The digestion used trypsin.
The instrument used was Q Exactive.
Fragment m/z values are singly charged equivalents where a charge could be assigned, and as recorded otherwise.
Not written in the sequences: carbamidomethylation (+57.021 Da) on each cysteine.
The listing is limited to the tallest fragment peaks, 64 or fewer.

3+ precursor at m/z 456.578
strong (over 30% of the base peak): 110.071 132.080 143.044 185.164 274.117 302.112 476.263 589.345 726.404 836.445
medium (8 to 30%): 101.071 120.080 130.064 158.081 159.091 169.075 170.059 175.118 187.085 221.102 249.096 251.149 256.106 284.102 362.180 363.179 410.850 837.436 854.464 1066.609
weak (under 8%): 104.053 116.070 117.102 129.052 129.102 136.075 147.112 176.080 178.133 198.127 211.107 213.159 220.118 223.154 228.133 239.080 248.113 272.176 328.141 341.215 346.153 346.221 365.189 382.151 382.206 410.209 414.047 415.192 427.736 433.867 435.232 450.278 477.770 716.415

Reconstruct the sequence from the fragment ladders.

From precursor m/z 456.578 and charge 3+, the neutral mass comes to 1366.712 Da.

In the y series, reading runs from the C-terminus and begins at water plus a proton (19.018):
y1 175.118: +156.100 = R
y3 363.179: +188.061 = a gap that may be G + M, or S + T (this step gives no order)
y4 476.263: +113.084 = L/I
y5 589.345: +113.082 = L/I
y6 726.404: +137.059 = H
y7 854.464: +128.060 = Q
y9 1066.609: +212.145 = a gap that may be L/I + V (this step gives no order)
End of the y ladder to MH+: 301.11 = a gap that may be D + W (this step gives no order)

b series, N-terminal end first, starting from the mass of a proton (1.007):
b2 302.112: +301.105 = a gap that may be D + W (this step gives no order)
b3 415.192: +113.080 = L/I

Joining the ladders at b 415.192 and y 854.464: 99.07 = V

The steps fix {301.105}LVQHLL{188.061}R, where a mass stands for residues that they leave open. Each L may be isoleucine.

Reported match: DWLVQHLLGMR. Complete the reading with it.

DW accounts for the 301.105 gap (calc. 301.106).
GM accounts for the 188.061 gap (calc. 188.062).
Its calculated mass is 1366.718 Da, and the precursor gives 1366.712.

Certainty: almost certain
Interpreted peaks: 175.118 is y1; 363.179 is y3; 476.263 is y4; 589.345 is y5; 726.404 is y6; 854.464 is y7; 427.736 is y7^2; 1066.609 is y9; 302.112 is b2; 415.192 is b3; 346.153 is y3-NH3; 837.436 is y7-NH3; 284.102 is b2-H2O; 274.117 is a2; 185.164 is int LV-CO; 213.159 is int LV; 223.154 is int HL-CO; 228.133 is int VQ; 251.149 is int HL; 341.215 is int LVQ; 365.189 is int VQH; 101.071 is immonium Q; 104.053 is immonium M; 110.071 is immonium H; 159.091 is immonium W